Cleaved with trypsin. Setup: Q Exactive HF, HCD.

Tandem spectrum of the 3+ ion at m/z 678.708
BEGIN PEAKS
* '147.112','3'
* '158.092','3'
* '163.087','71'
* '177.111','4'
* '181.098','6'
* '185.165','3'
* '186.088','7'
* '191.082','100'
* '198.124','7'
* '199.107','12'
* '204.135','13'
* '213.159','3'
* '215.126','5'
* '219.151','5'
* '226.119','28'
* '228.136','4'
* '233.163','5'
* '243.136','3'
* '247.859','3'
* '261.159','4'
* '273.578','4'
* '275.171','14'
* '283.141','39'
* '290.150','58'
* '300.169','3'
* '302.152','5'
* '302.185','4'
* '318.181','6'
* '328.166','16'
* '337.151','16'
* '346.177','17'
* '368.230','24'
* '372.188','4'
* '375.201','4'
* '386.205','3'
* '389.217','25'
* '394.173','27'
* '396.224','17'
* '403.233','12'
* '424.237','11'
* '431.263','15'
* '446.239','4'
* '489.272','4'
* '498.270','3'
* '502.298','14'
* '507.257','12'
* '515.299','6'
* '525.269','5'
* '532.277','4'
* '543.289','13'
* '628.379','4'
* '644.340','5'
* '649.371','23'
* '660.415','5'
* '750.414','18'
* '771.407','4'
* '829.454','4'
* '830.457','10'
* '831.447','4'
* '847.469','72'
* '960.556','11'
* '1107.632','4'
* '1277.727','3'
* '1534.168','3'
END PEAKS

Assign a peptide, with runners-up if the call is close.
* [Carbamyl]-FVIEPQGLFLPTFLNAGK (very likely)

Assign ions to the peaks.
- b1, 191.082
- y8, 847.469
- a1, 163.087
- b2, 290.150
- int. PQG, 283.141
- int. PQ, 226.119
- y4, 389.217
- y6, 649.371
- y7, 750.414
- int. PTF, 346.177
- int. PQGL, 396.224
- int. PTF-18, 328.166
- int. GLFL, 431.263
- y5, 502.298
- y3, 275.171
- y2, 204.135
- int. PT, 199.107
- b3, 403.233
- y8^2+, 424.237
- y9, 960.556
- int. QG, 186.088
- int. PQ-28, 198.124
- int. PT-18, 181.098
- int. GLF, 318.181
- int. PTFLNA, 644.340
- int. LF-28, 233.163
- y10, 1107.632
- y8-18, 829.454
- int. FLN, 375.201
- int. LF, 261.159
- b4, 532.277
- int. QGLF, 446.239
- int. LN, 228.136
- y4-17, 372.188
- y12, 1277.727
- y1, 147.112
- int. VI, 213.159
- int. QG-28, 158.092
- y5-17^2+, 243.136
- int. VI-28, 185.165

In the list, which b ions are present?
b1, b2, b3 and b4.